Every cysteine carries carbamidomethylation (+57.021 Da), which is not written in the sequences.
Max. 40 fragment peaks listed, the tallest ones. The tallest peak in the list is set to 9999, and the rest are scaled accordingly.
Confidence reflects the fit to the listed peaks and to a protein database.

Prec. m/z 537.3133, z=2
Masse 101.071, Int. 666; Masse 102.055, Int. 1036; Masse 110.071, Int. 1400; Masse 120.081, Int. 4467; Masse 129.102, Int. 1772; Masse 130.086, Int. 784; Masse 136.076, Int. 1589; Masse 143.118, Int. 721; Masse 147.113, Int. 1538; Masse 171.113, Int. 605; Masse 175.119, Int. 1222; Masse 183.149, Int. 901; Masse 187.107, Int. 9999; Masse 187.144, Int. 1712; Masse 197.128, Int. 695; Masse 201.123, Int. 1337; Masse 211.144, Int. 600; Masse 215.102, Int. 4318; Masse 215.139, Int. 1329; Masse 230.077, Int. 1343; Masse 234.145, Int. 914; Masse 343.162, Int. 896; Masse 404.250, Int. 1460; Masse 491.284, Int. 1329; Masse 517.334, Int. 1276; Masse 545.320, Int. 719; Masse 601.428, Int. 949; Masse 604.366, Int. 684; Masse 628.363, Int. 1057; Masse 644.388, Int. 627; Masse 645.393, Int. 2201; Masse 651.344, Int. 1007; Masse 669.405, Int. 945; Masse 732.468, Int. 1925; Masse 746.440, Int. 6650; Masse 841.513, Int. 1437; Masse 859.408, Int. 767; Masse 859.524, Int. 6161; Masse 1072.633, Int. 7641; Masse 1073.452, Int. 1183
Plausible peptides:
  DVLTQLGLSK (secure, 99%)
Modified residues: none
Molecular formula: C47H84N12O16
Calculated mass: 1072.6128 Da
Bonds covered: 7 of 9
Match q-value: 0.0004
Residues whose order the peaks leave open: D1-V2, G7-L8
Peak labels:
101.07	Q immonium
129.10	y(1)-H2O
130.09	y(1)-NH3
143.12	internal LG-CO
147.11	y(1)
171.11	internal LG
187.11	a(2)
187.14	internal LT-CO
197.13	internal LT-H2O
201.12	internal LS
215.10	b(2)
215.14	internal LT
234.15	y(2)
404.25	y(4)
517.33	y(5)
628.36	y(6)-NH3
645.39	y(6)
746.44	y(7)
841.51	y(8)-H2O
859.52	y(8)

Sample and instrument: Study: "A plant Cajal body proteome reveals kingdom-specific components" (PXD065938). The sample derives from Nicotiana benthamiana. Digestion: trypsin. The peak lists were processed by MaxQuant, which moves fragments of known charge to their 1+ m/z.